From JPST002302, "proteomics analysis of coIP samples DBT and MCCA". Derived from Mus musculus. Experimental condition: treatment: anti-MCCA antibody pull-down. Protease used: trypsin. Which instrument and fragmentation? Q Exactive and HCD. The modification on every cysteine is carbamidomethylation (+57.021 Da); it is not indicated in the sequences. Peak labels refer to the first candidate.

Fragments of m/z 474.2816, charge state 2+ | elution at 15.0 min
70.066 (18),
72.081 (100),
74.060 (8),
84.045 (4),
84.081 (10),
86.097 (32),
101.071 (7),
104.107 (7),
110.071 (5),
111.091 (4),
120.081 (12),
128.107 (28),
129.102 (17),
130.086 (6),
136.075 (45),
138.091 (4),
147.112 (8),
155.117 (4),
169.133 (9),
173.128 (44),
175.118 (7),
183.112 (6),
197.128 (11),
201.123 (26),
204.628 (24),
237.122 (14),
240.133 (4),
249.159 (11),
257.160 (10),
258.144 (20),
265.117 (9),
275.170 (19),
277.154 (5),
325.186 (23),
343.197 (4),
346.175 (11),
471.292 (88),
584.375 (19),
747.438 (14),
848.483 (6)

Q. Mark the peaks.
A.
72.08 → imm. V
471.29 → y_4
136.08 → imm. Y
173.13 → a_2
86.10 → imm. L/I
201.12 → b_2
325.19 → internal PVQ
258.14 → y_2-17
275.17 → y_2
584.38 → y_5
70.07 → imm. P
129.10 → y_1-18
747.44 → y_6
237.12 → internal TY-28
249.16 → internal YL-28
346.18 → b_3-18
197.13 → internal PV
84.08 → imm. K-17
257.16 → y_2-18
265.12 → internal TY
169.13 → internal PV-28
74.06 → imm. T
147.11 → y_1
101.07 → imm. Q
183.11 → b_2-18
130.09 → y_1-17
848.48 → y_7
277.15 → internal YL
84.05 → imm. Q-17

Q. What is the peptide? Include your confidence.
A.
* VTYLPVQK: 99%

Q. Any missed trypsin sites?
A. Missed sites: 0.

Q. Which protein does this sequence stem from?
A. Cysteine desulfurase (Nfs1, Q9Z1J3), residues 175 to 182.

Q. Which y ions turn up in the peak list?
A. y1, y2, y4, y5, y6 and y7.

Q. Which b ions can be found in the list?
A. b2.